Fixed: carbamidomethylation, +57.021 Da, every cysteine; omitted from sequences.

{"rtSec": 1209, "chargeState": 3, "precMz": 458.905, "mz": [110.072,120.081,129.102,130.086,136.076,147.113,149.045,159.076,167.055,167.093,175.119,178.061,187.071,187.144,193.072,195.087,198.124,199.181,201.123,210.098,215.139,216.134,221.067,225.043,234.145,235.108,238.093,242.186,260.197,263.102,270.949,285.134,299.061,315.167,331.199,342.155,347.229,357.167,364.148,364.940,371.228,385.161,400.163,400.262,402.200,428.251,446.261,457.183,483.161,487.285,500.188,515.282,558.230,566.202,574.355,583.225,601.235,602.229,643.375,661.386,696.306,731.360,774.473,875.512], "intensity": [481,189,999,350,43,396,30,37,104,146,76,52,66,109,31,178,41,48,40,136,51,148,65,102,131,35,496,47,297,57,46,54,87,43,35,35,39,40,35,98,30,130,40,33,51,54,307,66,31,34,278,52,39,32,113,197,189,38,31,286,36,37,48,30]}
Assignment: [Carbamyl]-GHFDTLSKGELK, 99%
Modifications: carbamylation on the N-terminus
Formula: C60H95N17O20
Theoretical neutral mass: 1373.6939 Da
Measured neutral mass: 1373.693 Da
Residues the ladder does not order: G1-H2, G9-E10
Ions assigned:
| m/z | ion |
|---|---|
| 147.11 | y1 |
| 260.20 | y2 |
| 446.26 | y4 |
| 574.36 | y5 |
| 661.39 | y6 |
| 331.20 | y6 2+ |
| 774.47 | y7 |
| 875.51 | y8 |
| 238.09 | b2 |
| 385.16 | b3 |
| 500.19 | b4 |
| 601.24 | b5 |
| 129.10 | y1-H2O |
| 130.09 | y1-NH3 |
| 242.19 | y2-H2O |
| 371.23 | y3-H2O |
| 428.25 | y4-H2O |
| 643.38 | y6-H2O |
| 583.23 | b5-H2O |
| 696.31 | b6-H2O |
| 210.10 | a2 |
| 357.17 | a3 |
| 159.08 | int GE-CO |
| 187.07 | int GE |
| 187.14 | int TL-CO |
| 198.12 | int SK-H2O |
| 201.12 | int LS |
| 215.14 | int TL |
| 216.13 | int SK |
| 235.11 | int FD-CO |
| 263.10 | int FD |
| 285.13 | int HF |
| 315.17 | int KGE |
| 364.15 | int FDT |
| 400.16 | int HFD |
| 402.20 | int SKGE |
| 110.07 | H immonium |
| 120.08 | F immonium |

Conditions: Taxonomy: Homo sapiens. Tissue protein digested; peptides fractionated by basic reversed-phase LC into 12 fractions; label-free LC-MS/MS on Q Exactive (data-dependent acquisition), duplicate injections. Recorded for this sample: material: lung tissue; clinical group: adjacent non-tumor lung; method: label-free LC-MS/MS, Q Exactive, basic reversed-phase fractionation; fraction: bRPLC fraction 12. The digest was prepared with trypsin. Method used for fragmentation: HCD.